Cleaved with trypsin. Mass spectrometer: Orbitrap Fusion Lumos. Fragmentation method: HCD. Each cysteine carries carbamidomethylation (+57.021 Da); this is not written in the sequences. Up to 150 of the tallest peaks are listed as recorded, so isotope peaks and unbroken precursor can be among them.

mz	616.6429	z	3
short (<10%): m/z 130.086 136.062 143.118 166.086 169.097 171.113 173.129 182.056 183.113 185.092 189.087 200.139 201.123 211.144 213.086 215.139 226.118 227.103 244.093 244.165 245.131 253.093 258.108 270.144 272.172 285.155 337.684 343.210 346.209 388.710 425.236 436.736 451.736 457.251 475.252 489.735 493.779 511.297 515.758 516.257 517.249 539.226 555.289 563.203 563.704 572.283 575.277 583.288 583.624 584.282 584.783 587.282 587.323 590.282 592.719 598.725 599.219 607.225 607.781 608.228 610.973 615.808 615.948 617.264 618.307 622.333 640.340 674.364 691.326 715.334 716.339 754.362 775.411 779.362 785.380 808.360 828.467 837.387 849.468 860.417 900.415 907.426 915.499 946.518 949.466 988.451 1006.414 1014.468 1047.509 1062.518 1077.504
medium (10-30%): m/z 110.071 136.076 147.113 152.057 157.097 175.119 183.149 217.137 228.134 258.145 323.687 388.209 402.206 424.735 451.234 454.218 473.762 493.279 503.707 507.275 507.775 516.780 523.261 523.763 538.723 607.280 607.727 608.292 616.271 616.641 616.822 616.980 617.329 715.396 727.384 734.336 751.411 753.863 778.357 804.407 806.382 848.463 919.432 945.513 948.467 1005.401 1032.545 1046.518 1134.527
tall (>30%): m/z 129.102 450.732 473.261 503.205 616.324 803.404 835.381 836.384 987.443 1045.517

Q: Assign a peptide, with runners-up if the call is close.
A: RKPEYEPIGSTDEAQK
Reliability: 0.99

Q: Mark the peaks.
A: y(1)-H2O 129.102, y(1)-NH3 130.086, imm Y 136.076, y(1) 147.113, y(2)-NH3 258.145, b(5) 2+ 337.684, y(3) 346.209, b(6) 2+ 402.206, b(7) 2+ 450.732, b(7) 2+ isotope 451.234, b(7) 2+ 2nd isotope 451.736, y(4) 475.252, b(8) 2+ 507.275, b(8) 2+ isotope 507.775, b(4) 511.297, y(10) 2+ 523.261, y(10) 2+ isotope 523.763, y(5) 590.282, precursor-NH3 3+ 610.973, precursor 3+ 616.641, precursor 3+ isotope 616.980, b(5) 674.364, y(6) 691.326, a(6) 775.411, y(7) 778.357, y(7) isotope 779.362, b(6) 803.404, b(6) isotope 804.407, y(8) 835.381, y(8) isotope 836.384, y(8) 2nd isotope 837.387, y(9) 948.467, y(9) isotope 949.466, y(10) 1045.517, y(10) isotope 1046.518

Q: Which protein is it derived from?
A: ADP-ribosylation factor GTPase-activating protein 3 (Arfgap3, Q9D8S3), residues 411 to 426.

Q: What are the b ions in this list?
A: b4, b5, b6, b7 and b8.

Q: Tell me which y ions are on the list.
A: y1, y3, y4, y5, y6, y7, y8, y9 and y10.